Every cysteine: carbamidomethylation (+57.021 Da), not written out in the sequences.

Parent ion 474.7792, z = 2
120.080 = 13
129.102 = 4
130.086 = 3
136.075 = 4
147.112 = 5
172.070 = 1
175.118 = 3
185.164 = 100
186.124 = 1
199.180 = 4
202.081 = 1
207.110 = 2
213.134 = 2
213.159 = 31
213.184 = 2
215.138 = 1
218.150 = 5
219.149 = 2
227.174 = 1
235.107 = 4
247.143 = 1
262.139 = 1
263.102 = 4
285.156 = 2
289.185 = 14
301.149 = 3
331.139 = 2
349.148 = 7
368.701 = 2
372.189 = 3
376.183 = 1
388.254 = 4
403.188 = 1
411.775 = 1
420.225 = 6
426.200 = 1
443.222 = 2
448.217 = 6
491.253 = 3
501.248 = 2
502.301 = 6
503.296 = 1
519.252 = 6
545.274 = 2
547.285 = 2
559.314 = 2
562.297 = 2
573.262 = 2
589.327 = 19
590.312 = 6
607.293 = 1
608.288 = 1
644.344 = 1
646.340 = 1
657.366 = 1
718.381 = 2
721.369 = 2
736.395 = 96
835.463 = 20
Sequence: IVFSNVAAK 0.99
Modified residues: none; Calculated monoisotopic mass: 947.5440 Da; Precursor error: -0.2 ppm; Share of listed intensity explained: 83%; Cleavages seen: 8 of 8; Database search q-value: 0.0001; Protein match: UDP-N-acetylglucosamine--peptide N-acetylglucosaminyltransferase (ogt-1, O18158); Protein positions: 1005-1013; Organism: Caenorhabditis elegans; Neutral mass: 947.544 Da; Order not fixed by the main ion series: none
Fragment ions:
120.080 → Imm-F
129.102 → y1-18
130.086 → y1-17
147.112 → y1
185.164 → a2
202.081 → internal SN
207.110 → internal FS-28
213.159 → b2
218.150 → y2
219.149 → internal VF-28
235.107 → internal FS
247.143 → internal VF
285.156 → internal NVA
289.185 → y3
301.149 → internal SNV
331.139 → internal FSN-18
349.148 → internal FSN
368.701 → y7^2+
372.189 → internal SNVA
388.254 → y4
448.217 → internal VFSN
502.301 → y5
589.327 → y6
718.381 → y7-18
736.395 → y7
835.463 → y8

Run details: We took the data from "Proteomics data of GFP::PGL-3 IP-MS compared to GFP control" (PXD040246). Origin (species): Caenorhabditis elegans. Experimental condition: material: embryos; treatment: heat stress (26 °C); extract: GFP-Trap immunoprecipitation. The proteins were cleaved with trypsin. Tandem mass spectra were obtained on Orbitrap Exploris 480 by means of HCD fragmentation.